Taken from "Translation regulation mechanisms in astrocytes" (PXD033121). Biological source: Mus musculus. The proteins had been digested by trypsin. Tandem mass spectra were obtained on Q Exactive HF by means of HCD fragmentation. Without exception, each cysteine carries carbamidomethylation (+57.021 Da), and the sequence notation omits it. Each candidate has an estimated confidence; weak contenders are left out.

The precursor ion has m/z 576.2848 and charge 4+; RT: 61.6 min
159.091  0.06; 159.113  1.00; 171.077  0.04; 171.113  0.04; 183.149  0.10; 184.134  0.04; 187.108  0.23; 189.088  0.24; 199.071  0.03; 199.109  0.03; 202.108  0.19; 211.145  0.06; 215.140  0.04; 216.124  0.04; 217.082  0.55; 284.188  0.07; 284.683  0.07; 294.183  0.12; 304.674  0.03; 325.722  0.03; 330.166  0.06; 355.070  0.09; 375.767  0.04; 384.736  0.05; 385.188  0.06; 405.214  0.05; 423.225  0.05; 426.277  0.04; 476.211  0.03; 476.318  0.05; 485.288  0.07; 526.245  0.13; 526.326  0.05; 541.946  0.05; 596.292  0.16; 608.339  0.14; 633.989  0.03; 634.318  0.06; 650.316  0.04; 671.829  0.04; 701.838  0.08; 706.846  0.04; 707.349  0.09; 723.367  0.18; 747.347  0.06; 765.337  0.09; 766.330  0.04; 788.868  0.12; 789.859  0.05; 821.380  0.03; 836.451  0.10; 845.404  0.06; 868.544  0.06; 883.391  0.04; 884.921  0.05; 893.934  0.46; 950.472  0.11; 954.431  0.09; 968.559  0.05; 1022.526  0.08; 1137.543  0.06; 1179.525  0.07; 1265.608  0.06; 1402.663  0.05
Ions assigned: none made
Matches: not identified